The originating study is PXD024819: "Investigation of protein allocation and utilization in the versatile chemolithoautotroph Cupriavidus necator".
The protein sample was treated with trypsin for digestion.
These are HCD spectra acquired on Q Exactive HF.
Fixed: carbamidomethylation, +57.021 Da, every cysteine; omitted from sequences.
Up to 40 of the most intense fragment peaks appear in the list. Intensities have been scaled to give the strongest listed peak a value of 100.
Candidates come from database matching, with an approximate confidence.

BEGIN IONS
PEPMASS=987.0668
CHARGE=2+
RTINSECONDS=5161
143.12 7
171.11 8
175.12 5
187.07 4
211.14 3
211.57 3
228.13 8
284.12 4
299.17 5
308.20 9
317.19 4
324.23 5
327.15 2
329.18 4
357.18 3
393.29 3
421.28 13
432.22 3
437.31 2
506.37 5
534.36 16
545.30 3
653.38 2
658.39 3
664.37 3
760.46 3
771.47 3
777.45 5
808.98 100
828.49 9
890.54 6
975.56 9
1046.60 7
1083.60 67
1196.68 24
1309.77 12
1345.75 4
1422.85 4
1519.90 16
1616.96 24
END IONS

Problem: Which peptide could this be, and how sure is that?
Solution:
* AVGEPPLLLPFSVFFAIR (prob. 0.99)

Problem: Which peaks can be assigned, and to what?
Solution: {"a2+": 143.12, "b2+": 171.11, "y1+": 175.12, "internal-GE": 187.07, "internal-PL": 211.14, "b3+": 228.13, "internal-GEP": 284.12, "internal-PPL": 308.20, "internal-PLL": 324.23, "a4+": 329.18, "b4+": 357.18, "internal-PPLL": 421.28, "internal-PLLL": 437.31, "internal-PPLLL": 534.36, "y5+": 653.38, "b7+": 664.37, "y13++": 760.46, "b8+": 777.45, "y14++": 808.98, "b9+": 890.54, "y9+": 1083.60, "y10+": 1196.68, "y11+": 1309.77, "y12+": 1422.85, "y13+": 1519.90, "y14+": 1616.96}

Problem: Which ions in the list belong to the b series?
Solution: b2, b3, b4, b7, b8 and b9.